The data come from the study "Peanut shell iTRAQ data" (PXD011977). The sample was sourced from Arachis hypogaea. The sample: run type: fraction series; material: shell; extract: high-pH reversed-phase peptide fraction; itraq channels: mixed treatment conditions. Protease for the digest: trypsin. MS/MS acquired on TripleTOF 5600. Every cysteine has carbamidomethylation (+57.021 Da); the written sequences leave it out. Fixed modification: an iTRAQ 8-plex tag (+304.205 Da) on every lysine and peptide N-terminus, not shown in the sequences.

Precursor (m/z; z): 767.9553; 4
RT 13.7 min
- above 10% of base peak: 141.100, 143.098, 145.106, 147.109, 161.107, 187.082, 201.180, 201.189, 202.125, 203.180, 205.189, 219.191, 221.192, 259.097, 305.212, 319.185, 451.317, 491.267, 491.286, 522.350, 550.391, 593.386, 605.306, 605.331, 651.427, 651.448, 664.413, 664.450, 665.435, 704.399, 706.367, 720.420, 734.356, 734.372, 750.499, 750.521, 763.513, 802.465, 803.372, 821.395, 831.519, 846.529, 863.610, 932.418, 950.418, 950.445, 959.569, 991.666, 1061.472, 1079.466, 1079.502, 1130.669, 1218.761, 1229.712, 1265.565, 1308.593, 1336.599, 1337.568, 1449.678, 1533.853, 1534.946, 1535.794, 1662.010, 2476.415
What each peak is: 305.212 [cleaved tag]; 451.317 [y(1)]; 522.350 [y(2)]; 593.386 [y(3)]; 704.399 [y(11)++]; 720.420 [b(11)+++]; 763.513 [y(5)]; 802.465 [b(13)+++]; 831.519 [b(6)++]; 846.529 [y(6)-CH4SO]; 1130.669 [b(4)]; 1229.712 [b(5)]; 1662.010 [b(6)]; 2476.415 [b(14)]
Proposed peptides:
1. KYTEVKPALTN(deam)M(ox)VAAAK (prob. 75%)
2. KYTEVKPALTNM(ox)VAAAK with an M+1 precursor (prob. 15%)
Neutral mass: 3067.792 Da